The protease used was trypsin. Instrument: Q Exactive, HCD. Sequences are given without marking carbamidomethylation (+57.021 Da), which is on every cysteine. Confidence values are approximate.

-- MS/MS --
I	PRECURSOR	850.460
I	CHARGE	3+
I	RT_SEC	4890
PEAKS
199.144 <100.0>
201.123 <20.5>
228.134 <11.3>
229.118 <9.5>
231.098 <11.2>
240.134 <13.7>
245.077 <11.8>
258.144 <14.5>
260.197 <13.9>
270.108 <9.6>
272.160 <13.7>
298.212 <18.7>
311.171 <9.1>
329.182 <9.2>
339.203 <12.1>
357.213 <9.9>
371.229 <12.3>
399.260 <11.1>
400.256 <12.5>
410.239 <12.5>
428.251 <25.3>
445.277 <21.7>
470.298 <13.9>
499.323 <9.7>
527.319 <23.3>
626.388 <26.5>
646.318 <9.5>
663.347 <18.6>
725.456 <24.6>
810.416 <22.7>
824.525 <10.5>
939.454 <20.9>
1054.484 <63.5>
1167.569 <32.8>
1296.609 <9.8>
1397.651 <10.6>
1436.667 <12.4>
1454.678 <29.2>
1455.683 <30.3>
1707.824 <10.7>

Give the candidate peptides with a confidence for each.
VVVTGLGVVSALGTEIDEFW(diox)NAIK, 0.90

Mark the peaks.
{"260.20": "y(2)", "445.28": "y(4)", "663.35": "y(5)", "810.42": "y(6)", "939.45": "y(7)", "1054.48": "y(8)", "1167.57": "y(9)", "1296.61": "y(10)", "1397.65": "y(11)", "1454.68": "y(12)", "199.14": "b(2)", "298.21": "b(3)", "399.26": "b(4)", "626.39": "b(7)", "725.46": "b(8)", "824.53": "b(9)", "428.25": "y(4)-NH3", "646.32": "y(5)-NH3", "1436.67": "y(12)-H2O", "1707.82": "y(15)-H2O", "201.12": "int. VT", "228.13": "int. GLG", "229.12": "int. ID", "231.10": "int. TE", "240.13": "int. VTG-H2O", "245.08": "int. DE", "258.14": "int. VTG", "272.16": "int. TGL", "329.18": "int. TGLG", "357.21": "int. VVTG", "371.23": "int. VTGL", "1455.68": "y(12) 13C"}